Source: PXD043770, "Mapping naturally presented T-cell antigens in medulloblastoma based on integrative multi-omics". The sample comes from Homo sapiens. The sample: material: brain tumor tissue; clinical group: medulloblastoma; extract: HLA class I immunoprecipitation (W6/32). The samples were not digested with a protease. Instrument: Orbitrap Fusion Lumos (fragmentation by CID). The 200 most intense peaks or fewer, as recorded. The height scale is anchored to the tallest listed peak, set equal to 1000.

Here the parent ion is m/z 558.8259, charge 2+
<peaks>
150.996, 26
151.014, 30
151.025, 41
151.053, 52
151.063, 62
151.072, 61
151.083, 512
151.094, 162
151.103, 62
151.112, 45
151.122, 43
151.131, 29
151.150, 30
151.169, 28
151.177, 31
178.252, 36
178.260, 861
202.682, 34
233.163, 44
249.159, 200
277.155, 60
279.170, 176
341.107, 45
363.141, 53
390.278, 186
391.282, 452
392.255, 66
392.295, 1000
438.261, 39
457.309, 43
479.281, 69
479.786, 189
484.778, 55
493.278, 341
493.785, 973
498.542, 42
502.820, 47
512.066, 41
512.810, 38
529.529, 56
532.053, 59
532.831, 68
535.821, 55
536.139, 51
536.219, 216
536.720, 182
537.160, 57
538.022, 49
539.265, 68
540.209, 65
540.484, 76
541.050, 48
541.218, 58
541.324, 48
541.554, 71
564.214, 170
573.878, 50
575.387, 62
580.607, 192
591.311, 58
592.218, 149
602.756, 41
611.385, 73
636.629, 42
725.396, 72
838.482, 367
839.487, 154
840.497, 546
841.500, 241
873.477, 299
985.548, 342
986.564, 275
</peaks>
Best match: YLPHLTLFL, 95%
Theoretical neutral mass: 1115.6379 Da
Explained intensity: 24%
Cleavages seen: 4 of 8
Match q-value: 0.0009
Protein's organism: Homo sapiens
Observed mass: 1115.637 Da
Order taken from the database: Y1-L2, P3-T6
Explained peaks: 840.50 [y7] | 838.48 [b7] | 985.55 [b8] | 493.28 [b8++] | 841.50 [y7 isotope] | 249.16 [a2] | 279.17 [y2] | 839.49 [b7 isotope] | 725.40 [b6] | 392.26 [y3] | 277.16 [b2]